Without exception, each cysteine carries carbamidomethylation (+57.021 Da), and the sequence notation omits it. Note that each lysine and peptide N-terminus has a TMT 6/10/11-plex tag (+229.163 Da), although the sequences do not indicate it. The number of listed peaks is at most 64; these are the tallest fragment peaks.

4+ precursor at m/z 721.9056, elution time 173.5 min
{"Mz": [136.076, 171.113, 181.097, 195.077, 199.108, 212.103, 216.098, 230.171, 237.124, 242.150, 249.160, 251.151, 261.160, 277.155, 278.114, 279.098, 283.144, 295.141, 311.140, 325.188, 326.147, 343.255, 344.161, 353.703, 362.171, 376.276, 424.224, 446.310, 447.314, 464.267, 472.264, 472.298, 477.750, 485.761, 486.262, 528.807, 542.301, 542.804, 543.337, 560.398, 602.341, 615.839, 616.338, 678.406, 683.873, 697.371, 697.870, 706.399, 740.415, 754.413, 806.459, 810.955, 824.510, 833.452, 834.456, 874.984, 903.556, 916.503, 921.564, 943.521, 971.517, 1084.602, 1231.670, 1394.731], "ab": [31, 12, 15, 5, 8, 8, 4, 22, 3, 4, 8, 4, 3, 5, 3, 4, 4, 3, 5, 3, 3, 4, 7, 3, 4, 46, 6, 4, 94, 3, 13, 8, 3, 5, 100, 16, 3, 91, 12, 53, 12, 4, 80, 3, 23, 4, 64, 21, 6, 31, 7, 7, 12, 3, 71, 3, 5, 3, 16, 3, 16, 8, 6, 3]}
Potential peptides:
1. LEAYQHLFYLLQTNPTYLAK, near certain
Modified residues: only the fixed ones | Molecular formula: C132[13C]8H212N28[15N]2O35 | Calculated monoisotopic mass: 2883.5940 Da | Precursor mass error: -0.3 ppm | Bonds covered: 17 of 19 | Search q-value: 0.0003 | Species: Homo sapiens | Precursor neutral mass: 2883.593 Da
Peak labels: 376.276 y1 +K, 447.314 y2 +A, 560.398 y3 +L, 824.510 y5 +TY, 921.564 y6 +P, 343.255 b1 +L, 472.298 b2 +E, 543.337 b3 +A, 706.399 b4 +Y, 834.456 b5 +Q, 971.517 b6 +H, 486.262 b6++, 1084.602 b7 +L, 542.804 b7++, 1231.670 b8 +F, 616.338 b8++, 1394.731 b9 +Y, 697.870 b9++, 754.413 b10++ +L, 810.955 b11++ +L, 874.984 b12++ +Q, 903.556 y6-H2O, 477.750 b6-NH3++, 916.503 b13-H2O++, 678.406 a4, 806.459 a5, 943.521 a6, 171.113 int. PT-CO, 181.097 int. PT-H2O, 199.108 int. PT, 212.103 int. NP, 216.098 int. TN, 242.150 int. LQ, 249.160 int. YL-CO, 251.151 int. HL, 261.160 int. LF, 277.155 int. YL, 283.144 int. FY-CO, 311.140 int. FY, 344.161 int. PTY-H2O, 362.171 int. PTY, 424.224 int. LFY, 136.076 immonium Y, 230.171 whole tag

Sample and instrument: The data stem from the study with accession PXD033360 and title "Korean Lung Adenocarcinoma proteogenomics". The sample was taken from Homo sapiens. Conditions of this sample: material: lung tissue; clinical group: never-smoker lung adenocarcinoma without EGFR or ALK alteration; extract: tryptic peptides, high-pH reversed-phase fraction, global proteome; fraction: 5. Proteins were cut into peptides with trypsin. Which instrument and fragmentation? Q Exactive and HCD.